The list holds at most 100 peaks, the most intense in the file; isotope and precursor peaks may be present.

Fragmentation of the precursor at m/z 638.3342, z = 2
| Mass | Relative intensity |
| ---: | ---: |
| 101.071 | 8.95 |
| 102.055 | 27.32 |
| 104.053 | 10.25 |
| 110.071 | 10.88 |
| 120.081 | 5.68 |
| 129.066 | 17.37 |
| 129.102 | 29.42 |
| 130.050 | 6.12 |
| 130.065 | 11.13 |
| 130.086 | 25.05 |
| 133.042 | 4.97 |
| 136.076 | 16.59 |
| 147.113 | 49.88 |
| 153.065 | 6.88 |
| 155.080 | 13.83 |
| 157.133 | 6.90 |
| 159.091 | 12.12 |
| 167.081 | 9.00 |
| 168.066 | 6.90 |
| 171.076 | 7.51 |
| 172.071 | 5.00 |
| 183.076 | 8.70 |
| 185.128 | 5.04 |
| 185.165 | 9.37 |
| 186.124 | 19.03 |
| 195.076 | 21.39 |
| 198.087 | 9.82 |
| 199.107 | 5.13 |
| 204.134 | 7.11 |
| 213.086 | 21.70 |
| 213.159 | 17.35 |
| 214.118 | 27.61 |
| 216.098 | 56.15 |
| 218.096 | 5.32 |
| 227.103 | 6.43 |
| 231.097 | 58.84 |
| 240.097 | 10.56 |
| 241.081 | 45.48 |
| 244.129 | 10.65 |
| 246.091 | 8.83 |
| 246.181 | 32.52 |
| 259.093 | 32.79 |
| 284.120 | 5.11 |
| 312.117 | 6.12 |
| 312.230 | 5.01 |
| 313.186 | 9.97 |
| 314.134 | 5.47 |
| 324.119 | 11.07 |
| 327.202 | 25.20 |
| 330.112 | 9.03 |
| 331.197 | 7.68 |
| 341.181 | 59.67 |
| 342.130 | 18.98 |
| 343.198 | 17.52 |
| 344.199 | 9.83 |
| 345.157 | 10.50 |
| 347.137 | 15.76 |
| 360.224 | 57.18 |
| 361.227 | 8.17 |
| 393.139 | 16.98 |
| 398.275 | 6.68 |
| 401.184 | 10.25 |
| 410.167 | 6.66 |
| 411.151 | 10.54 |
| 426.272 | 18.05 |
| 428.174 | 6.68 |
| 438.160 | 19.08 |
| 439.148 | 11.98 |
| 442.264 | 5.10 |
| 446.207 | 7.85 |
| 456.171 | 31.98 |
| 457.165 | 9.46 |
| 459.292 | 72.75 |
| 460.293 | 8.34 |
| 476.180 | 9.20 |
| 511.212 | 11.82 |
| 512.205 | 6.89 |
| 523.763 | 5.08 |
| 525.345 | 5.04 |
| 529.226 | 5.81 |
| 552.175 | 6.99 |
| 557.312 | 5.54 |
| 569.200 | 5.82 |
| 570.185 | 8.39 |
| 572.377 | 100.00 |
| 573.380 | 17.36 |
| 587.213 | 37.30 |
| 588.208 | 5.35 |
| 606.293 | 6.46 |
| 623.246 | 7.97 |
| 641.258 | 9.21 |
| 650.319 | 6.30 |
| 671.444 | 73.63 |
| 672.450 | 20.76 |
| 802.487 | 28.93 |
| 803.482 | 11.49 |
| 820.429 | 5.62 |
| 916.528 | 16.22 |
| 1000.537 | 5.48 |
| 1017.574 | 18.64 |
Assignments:
ion	m/z
y(5)	572.38
y(6)	671.44
y(4)	459.29
a(2)	231.10
y(3)	360.22
internal-TN	216.10
y(1)	147.11
b(2)-H2O	241.08
b(5)-H2O	587.21
b(2)	259.09
y(2)	246.18
b(4)-H2O	456.17
y(1)-H2O	129.10
y(7)	802.49
internal-VN	214.12
a(1)	102.06
internal-IVN	327.20
y(1)-NH3	130.09
y(6) 13C	672.45
internal-VN-CO	186.12
b(3)-H2O	342.13
y(9)	1017.57
internal-VIVN	426.27
y(3)-NH3	343.20
y(5) 13C	573.38
internal-VI	213.16
y(8)	916.53
internal-TNM	347.14
internal-NMV	345.16
Imm-M	104.05
internal-VNV	313.19
internal-MVI	344.20
internal-TN-H2O	198.09
internal-VI-CO	185.17
internal-ETNM	476.18
internal-NM	246.09
y(4) 13C	460.29
y(3) 13C	361.23
internal-TNMV	446.21
internal-NM-CO	218.10
y(4)-NH3	442.26
internal-VIV	312.23
Peptide candidates:
- EETNMVIVNVK, probability 0.99
PTMs: none
Error: -0.1 ppm
Intensity explained: 66%
Backbone bonds with an ion: 9 of 10
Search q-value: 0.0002
Protein match: Alpha-2-macroglobulin (LOC106580937, A0ABM3DLD8)
Measured neutral mass: 1274.654 Da
Residues whose order the peaks leave open: none

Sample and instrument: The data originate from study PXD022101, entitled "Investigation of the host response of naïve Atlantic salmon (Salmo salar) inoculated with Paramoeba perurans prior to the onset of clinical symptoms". In terms of species, the sample is from Salmo salar. Naive Atlantic salmon were challenged with the amoeba Paramoeba perurans, the cause of amoebic gill disease, and gill and serum were sampled from unchallenged controls and at 2, 3, 4, 7, 9, 11 and 14 days post-inoculation (four fish per timepoint). Label-free proteomics compared each timepoint with naive controls to characterise the early host immune response. This deposit holds serum runs only. Serum diluted in Tris/SDS buffer, reduced with DTT, FASP clean-up, iodoacetamide alkylation, trypsin digestion, C18 StageTip desalting; 60 min C18 nanoLC gradient, Q Exactive data-dependent top-12 HCD, label-free. Experimental condition: material: blood serum. Digest: trypsin. Tandem mass spectra were obtained on Q Exactive by means of HCD fragmentation.